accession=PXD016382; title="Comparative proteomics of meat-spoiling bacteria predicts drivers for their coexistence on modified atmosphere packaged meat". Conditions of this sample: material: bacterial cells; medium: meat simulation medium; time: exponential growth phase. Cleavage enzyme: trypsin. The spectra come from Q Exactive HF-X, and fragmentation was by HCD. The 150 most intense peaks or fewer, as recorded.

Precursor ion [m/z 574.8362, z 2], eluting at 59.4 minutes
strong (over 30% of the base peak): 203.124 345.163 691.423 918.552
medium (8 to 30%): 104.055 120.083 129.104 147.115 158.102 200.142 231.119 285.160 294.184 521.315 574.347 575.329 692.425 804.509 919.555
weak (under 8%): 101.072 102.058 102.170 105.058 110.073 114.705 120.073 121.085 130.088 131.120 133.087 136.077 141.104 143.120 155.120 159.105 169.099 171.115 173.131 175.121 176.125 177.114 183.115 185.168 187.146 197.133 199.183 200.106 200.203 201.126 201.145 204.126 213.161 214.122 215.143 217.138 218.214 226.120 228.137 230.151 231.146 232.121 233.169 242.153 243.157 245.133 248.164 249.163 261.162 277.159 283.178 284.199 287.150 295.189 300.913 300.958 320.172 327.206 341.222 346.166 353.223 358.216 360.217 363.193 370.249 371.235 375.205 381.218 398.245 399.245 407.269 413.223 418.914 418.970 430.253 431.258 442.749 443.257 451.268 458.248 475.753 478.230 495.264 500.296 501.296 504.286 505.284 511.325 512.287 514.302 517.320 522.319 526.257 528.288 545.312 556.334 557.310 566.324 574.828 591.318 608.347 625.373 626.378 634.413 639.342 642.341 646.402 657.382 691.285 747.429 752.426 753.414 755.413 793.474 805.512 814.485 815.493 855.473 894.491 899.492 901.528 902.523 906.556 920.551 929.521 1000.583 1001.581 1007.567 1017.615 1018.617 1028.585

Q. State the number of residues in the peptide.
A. Length: 10 residues.

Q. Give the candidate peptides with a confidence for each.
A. MVNIGLNLFK (0.99)

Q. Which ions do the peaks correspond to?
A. 203.124 = a2 | 918.552 = y8 | 691.423 = y6 | 345.163 = b3 | 231.119 = b2 | 104.055 = immonium M | 120.083 = immonium F | 919.555 = y8 iso1 | 200.142 = NI-28 internal | 804.509 = y7 | 692.425 = y6 iso1 | 521.315 = y4 | 285.160 = NIG internal | 129.104 = y1-18 | 147.115 = y1 | 294.184 = y2 | 1017.615 = y9 | 398.245 = NIGL internal | 204.126 = a2 iso1 | 228.137 = NI internal | 214.122 = VN internal | 901.528 = y8-17 | 805.512 = y7 iso1 | 407.269 = y3 | 130.088 = y1-17 | 430.253 = a4 | 1018.617 = y9 iso1 | 346.166 = b3 iso1 | 902.523 = y8-17 iso1 | 171.115 = IG internal | 233.169 = LF-28 internal | 504.286 = y4-17 | 261.162 = LF internal | 232.121 = b2 iso1 | 375.205 = NLF internal | 327.206 = VNI internal | 522.319 = y4 iso1 | 458.248 = b4 | 920.551 = y8 iso2 | 399.245 = NIGL internal iso1 | 143.120 = IG-28 internal | 121.085 = immonium F iso1 | 284.199 = IGL internal | 277.159 = y2-17 | 451.268 = y8-17^2 | 566.324 = prec-17^2 | 295.189 = y2 iso1 | 105.058 = immonium M iso1 | 431.258 = a4 iso1 | 201.145 = NI-28 internal iso1 | 341.222 = LNL internal

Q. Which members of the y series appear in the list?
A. y1, y2, y3, y4, y6, y7, y8 and y9.

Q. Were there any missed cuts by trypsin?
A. No missed cleavages.

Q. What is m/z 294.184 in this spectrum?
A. At m/z 294.184 the ion is y2, which denotes the last 2 residues (FK), charge 1+.

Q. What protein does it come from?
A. acetyl-CoA carboxytransferase (KII88_02090, A0AB35FXM2, Leuconostoc gelidum), residues 1 to 10; it is shared, with other genes numbering 1.